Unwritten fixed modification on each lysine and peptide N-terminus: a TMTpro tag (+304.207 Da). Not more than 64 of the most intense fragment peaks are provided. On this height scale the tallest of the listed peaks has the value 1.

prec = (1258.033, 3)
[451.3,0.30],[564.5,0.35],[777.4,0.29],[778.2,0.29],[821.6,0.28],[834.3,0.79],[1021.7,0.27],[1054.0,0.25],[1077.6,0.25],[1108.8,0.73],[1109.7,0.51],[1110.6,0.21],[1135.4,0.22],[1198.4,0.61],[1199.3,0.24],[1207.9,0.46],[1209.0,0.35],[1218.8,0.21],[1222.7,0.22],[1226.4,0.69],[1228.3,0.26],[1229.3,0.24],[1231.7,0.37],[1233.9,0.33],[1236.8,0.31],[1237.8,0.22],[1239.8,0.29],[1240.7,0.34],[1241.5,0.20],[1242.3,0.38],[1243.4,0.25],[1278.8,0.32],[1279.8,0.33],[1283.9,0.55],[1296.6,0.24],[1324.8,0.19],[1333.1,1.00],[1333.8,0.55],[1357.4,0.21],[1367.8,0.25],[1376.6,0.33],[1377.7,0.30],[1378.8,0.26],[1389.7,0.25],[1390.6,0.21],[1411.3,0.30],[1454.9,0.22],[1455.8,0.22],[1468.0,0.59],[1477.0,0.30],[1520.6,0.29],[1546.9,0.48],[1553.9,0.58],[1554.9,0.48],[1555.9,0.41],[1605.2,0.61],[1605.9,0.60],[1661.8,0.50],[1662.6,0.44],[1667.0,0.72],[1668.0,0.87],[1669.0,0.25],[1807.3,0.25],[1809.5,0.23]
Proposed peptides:
#1 KGEQMNSAVLPEMENQVAVSSLSAVIK (firm, 99%)
Modifications: only the fixed ones
Formula: C145[13C]21H282N36[15N]6O51S2
Theoretical neutral mass: 3771.0732 Da
Intensity explained: 45%
Bonds covered: 11 of 26
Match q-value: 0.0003
Source protein: DNA mismatch repair protein Msh2 (MSH2, P43246)
Residues: 249-275
Organism: Homo sapiens
Neutral mass: 3771.077 Da
Order taken from the database: K1-A8, P11-Q16, S21-L22, S23-V25
Peaks accounted for:
b19++ 1333.1
b10 isotope 1668.0
b10++ 834.3
y8 1108.8
b10 1667.0
b25++ 1605.2
b16++ 1198.4
b9 1553.9
y8 isotope 1109.7
b26++ 1661.8
b9 isotope 1554.9
y9 1207.9
y2 564.5
y9 isotope 1209.0
b20++ 1376.6
y10 1278.8
y1 451.3
y5 821.6
y7 1021.7
y17++ 1054.0
b8 1454.9
b8 isotope 1455.8

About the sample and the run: Species of origin: Homo sapiens. For digestion, trypsin was used. Fragmentation by CID; spectra measured on Orbitrap Fusion Lumos. Fragment masses are of low resolution, good to about 0.5 m/z.